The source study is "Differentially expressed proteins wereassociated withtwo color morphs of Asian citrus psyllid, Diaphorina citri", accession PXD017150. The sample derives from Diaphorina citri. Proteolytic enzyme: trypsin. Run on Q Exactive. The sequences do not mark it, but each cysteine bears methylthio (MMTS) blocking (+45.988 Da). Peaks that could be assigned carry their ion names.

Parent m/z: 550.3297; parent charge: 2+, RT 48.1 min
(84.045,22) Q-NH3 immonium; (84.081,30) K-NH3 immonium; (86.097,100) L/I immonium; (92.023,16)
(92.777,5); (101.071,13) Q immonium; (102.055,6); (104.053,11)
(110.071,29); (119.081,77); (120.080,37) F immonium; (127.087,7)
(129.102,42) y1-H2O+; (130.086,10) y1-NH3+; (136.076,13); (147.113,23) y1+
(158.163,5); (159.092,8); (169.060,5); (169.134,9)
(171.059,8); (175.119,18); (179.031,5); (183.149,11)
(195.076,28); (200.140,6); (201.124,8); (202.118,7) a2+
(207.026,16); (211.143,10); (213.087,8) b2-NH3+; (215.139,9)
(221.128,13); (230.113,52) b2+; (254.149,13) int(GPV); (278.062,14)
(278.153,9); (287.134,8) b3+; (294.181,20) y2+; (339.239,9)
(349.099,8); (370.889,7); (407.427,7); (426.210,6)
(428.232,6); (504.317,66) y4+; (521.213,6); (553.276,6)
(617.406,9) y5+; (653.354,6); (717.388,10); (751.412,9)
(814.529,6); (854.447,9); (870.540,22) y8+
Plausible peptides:
1. TQGPVIPIFK (prob. 99%)
Modified residues: none; Elemental formula: C53H86N12O13; Monoisotopic mass: 1098.6437 Da; Backbone bonds with an ion: 6 of 9; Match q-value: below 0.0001; Species: Diaphorina citri; Neutral mass: 1098.645 Da; Order not fixed by the main ion series: T1-Q2, P4-V5, P7-I8